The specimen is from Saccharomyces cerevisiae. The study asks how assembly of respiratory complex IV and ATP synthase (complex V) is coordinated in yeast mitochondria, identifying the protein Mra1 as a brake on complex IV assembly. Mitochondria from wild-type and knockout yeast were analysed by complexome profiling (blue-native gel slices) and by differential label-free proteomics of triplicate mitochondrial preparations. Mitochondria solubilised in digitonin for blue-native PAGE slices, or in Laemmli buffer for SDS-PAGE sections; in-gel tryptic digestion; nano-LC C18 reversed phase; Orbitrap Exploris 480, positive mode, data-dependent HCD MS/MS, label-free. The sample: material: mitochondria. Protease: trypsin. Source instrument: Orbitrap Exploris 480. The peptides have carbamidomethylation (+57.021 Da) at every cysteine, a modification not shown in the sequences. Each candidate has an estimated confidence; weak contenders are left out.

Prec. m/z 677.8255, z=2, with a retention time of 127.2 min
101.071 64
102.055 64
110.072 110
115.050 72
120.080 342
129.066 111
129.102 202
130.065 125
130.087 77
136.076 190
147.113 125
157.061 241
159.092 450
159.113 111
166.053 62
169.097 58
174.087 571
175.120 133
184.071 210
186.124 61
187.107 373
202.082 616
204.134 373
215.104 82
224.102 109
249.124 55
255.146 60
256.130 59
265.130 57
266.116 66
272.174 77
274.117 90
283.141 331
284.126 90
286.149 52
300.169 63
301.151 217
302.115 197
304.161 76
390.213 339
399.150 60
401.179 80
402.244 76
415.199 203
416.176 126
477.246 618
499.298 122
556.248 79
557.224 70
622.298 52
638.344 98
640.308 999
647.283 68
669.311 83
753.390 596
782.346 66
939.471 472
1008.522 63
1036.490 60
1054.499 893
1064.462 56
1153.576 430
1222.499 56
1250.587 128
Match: NSVDWIYSWGK, near certain
Modifications: none
Theoretical neutral mass: 1353.6354 Da
Precursor mass error: +0.8 ppm
Bond coverage: 9 of 10
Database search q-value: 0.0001
Species: Saccharomyces cerevisiae
Order not fixed by the main ion series: N1-S2
Marked peaks:
mz,ion
640.308,y5
1054.499,y8
477.246,y4
202.082,b2
753.390,y6
174.087,a2
939.471,y7
159.092,W immonium
1153.576,y9
187.107,y2-NH3
204.134,y2
390.213,y3
283.141,b3-H2O
301.151,b3
184.071,b2-H2O
415.199,int. DWI
129.102,y1-H2O
302.115,int. DW
136.076,Y immonium
416.176,b4
147.113,y1
284.126,b3-NH3
274.117,int. SW
669.311,parent-NH3++
215.104,int. VD
401.179,int. VDW
272.174,int. WI-CO
130.087,y1-NH3
300.169,int. WI
186.124,y2-H2O
399.150,b4-NH3
1036.490,y8-H2O
622.298,y5-H2O